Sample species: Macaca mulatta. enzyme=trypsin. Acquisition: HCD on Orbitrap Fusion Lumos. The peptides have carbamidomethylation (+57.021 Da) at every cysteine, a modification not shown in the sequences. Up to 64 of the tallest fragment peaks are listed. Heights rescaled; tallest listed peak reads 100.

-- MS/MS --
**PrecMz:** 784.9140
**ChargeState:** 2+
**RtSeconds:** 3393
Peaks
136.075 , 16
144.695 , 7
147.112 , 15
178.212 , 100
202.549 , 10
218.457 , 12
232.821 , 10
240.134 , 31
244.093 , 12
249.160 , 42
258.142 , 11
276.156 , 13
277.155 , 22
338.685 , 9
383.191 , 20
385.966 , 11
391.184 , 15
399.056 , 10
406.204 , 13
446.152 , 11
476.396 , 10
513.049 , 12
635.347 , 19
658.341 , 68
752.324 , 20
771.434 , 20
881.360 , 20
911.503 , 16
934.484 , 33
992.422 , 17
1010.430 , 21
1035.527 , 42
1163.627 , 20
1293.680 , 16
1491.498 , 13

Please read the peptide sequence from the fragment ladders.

Neutral precursor mass: 1567.813 Da, from m/z 784.9140 at charge 2+.

y ladder (C-terminus first), start = water + proton (19.018):
y1 147.112: +128.094 = K
y2 276.156: +129.044 = E
y3 391.184: +115.028 = D
y? 658.341: +267.157 = a gap, not read here
y? 771.434: +113.093 = L/I
y? 934.484: +163.050 = Y
y? 1035.527: +101.043 = T
y? 1163.627: +128.100 = K
From: last y ion; to: whole peptide (MH+); difference: 405.19 = a gap, not read here

We read the b series from the N-terminus, starting from a proton (1.007):
b2 277.155: +276.148 = a gap, perhaps L/I + Y
b3 406.204: +129.049 = E
b5 635.347: +229.143 = a gap, perhaps K + T
b7 911.503: +276.156 = a gap, perhaps L/I + Y
b? 1293.680: +382.177 = a gap, not read here
Whole peptide (MH+, less water) minus the last b ion: 257.13 = a gap, perhaps A + W, or E + K, or R + T

From these steps alone: [276.148]EKTYL[267.157]DEK. L stands for leucine or isoleucine, which have the same mass.

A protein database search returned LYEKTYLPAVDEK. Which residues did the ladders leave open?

276.148: LY, 276.147 by calculation
267.157: PAV, 267.158 by calculation
The whole peptide comes to 1567.813 Da, against 1567.813 measured.

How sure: 99%
Annotated peaks:
m/z 147.112: y1 +K
m/z 276.156: y2 +E
m/z 391.184: y3 +D
m/z 658.341: y6 +PAV
m/z 771.434: y7 +L
m/z 934.484: y8 +Y
m/z 1035.527: y9 +T
m/z 1163.627: y10 +K
m/z 277.155: b2 +LY
m/z 406.204: b3 +E
m/z 635.347: b5 +KT
m/z 911.503: b7 +YL
m/z 1293.680: b11
m/z 258.142: y2-H2O
m/z 249.160: a2
m/z 383.191: int PAVD
m/z 136.075: imm Y